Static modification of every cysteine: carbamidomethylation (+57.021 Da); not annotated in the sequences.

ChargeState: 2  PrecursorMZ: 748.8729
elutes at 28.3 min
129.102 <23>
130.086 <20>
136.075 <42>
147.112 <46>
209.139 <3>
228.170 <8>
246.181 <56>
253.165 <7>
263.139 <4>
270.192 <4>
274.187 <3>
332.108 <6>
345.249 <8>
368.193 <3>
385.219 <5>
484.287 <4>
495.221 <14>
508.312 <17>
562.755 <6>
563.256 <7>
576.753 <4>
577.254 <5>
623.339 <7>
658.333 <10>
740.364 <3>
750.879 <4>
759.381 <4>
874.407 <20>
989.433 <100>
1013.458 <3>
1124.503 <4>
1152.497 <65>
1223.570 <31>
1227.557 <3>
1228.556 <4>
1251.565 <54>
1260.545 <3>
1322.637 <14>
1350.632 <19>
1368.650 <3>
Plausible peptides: unassigned

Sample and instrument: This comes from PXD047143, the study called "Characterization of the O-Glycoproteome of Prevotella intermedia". The sample is from Prevotella intermedia ATCC 25611 = DSM 20706. The sample: strain: ATCC 25611. Proteins were proteolysed with trypsin. Instrument of acquisition: Orbitrap Fusion Lumos.